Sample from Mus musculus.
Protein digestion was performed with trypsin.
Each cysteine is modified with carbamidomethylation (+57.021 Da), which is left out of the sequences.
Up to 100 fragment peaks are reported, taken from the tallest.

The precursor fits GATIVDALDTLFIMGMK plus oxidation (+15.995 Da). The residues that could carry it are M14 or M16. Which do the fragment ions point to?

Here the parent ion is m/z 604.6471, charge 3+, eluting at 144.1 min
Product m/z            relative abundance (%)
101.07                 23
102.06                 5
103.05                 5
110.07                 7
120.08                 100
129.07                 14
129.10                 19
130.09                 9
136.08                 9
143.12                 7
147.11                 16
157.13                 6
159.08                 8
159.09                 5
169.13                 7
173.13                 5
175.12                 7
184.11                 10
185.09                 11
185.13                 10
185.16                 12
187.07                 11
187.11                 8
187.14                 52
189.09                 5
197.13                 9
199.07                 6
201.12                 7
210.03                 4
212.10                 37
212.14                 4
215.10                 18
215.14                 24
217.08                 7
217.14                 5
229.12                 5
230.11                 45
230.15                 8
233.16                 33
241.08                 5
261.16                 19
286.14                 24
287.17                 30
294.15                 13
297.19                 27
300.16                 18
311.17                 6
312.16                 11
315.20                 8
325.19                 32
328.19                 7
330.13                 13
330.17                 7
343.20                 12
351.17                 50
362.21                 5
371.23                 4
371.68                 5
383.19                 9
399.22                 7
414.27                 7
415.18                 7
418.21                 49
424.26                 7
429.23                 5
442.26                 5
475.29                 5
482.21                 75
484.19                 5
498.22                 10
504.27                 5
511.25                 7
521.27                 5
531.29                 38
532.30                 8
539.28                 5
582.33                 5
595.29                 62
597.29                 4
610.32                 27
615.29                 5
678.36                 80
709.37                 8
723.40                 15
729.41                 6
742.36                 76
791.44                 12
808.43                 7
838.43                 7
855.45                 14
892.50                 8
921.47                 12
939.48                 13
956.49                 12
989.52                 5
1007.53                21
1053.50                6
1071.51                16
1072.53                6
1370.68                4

M16 fits y2 at 294.15 and y3 at 351.17; the alternative, M14, fails to. The modification is assigned to M16: GATIVDALDTLFIMGM[Oxidation]K.

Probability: 99%
Ion assignments: 101.07 is a2, 120.08 is F immonium, 129.07 is b2, 129.10 is y1-H2O, 130.09 is y1-NH3, 147.11 is y1, 157.13 is int AL-CO, 159.08 is int DA-CO, 185.13 is int AL, 187.07 is int DA, 187.11 is int VD-CO, 187.14 is int TI-CO, 189.09 is int DT-CO, 197.13 is int TI-H2O, 199.07 is int DT-H2O, 201.12 is int LD-CO, 212.10 is b3-H2O, 215.10 is int VD, 215.14 is int TI, 217.08 is int DT, 229.12 is int LD, 230.11 is b3, 230.15 is y2-CH4SO, 233.16 is int LF-CO, 261.16 is int LF, 286.14 is int VDA, 287.17 is y3-CH4SO, 294.15 is y2, 300.16 is int DAL, 312.16 is int LDT-H2O, 315.20 is a4, 325.19 is b4-H2O, 328.19 is int IVD, 330.17 is int LDT, 343.20 is b4, 351.17 is y3, 362.21 is int TLF, 371.68 is y6(2+), 399.22 is int IVDA, 414.27 is a5, 415.18 is int DALD, 418.21 is y4-CH4SO, 424.26 is b5-H2O, 429.23 is int TIVD, 442.26 is b5, 475.29 is int TLFI, 482.21 is y4, 531.29 is y5-CH4SO, 539.28 is b6-H2O, 595.29 is y5, 610.32 is b7-H2O, 678.36 is y6-CH4SO, 723.40 is b8-H2O, 742.36 is y6, 791.44 is y7-CH4SO, 838.43 is b9-H2O, 855.45 is y7, 939.48 is b10-H2O, 956.49 is y8, 1053.50 is y9-H2O, 1071.51 is y9, 1370.68 is y12